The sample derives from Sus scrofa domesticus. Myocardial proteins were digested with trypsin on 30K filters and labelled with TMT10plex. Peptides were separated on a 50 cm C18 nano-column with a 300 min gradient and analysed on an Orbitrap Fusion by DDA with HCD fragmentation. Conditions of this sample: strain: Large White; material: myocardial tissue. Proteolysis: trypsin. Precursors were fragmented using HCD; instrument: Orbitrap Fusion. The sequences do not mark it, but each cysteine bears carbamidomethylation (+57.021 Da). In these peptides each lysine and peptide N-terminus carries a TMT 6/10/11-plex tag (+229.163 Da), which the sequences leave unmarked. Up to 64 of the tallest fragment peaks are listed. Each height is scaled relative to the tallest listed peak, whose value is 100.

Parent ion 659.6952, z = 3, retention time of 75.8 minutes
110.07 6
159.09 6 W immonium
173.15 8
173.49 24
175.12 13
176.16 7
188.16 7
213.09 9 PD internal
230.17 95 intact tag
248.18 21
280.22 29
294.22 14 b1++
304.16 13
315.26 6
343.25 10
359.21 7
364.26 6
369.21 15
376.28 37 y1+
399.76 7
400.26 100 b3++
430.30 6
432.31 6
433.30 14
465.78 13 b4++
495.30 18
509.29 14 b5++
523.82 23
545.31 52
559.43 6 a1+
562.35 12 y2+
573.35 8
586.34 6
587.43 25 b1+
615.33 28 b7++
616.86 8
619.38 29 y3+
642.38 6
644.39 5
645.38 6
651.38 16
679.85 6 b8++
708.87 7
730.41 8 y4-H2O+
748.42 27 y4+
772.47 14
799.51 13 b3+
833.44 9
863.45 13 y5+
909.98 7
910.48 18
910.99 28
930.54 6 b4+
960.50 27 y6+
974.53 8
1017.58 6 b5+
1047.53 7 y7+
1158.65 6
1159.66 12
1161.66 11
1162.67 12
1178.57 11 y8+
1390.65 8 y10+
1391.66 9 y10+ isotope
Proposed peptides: {"KPDMSPDEGWK": 0.99}
Modified residues: only the fixed ones | Molecular formula: C80[13C]12H144N17[15N]3O25S | Calculated monoisotopic mass: 1976.0646 Da | Precursor mass error: -0.4 ppm | Intensity explained: 52% | Bonds covered: 9 of 10 | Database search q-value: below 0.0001 | Precursor neutral mass: 1976.064 Da